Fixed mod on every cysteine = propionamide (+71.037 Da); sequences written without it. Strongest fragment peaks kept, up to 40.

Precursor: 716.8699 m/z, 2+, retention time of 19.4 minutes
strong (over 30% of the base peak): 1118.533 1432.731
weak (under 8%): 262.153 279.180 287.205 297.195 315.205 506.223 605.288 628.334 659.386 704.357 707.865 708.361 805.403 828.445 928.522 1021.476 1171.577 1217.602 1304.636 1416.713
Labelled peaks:
* 1432.731 = precursor
* 1118.533 = y10
* 1217.602 = y11
* 315.205 = b3
* 1171.577 = b11
* 262.153 = y2
* 1304.636 = y12
* 1021.476 = y9
* 605.288 = y5
* 628.334 = b6
* 708.361 = precursor-NH3(2+)
* 707.865 = precursor-H2O(2+)
* 805.403 = y7
* 828.445 = b8
* 704.357 = y6
* 506.223 = y4
* 287.205 = a3
* 297.195 = b3-H2O
Interpretation: KSVPSETVVEDSR - confident
Calculated monoisotopic mass: 1431.7205 Da | Intensity explained: 96% | Taxon: Homo sapiens | Stretches of unproven order: S5-E6, E10-D11, S12-R13

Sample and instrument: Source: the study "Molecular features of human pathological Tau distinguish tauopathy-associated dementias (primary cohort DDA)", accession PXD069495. Sample organism: Homo sapiens. The sample: material: cerebral cortex; clinical group: Alzheimer disease; extract: sarkosyl-insoluble fraction. Digestion: trypsin. Tandem mass spectra were obtained on timsTOF Pro.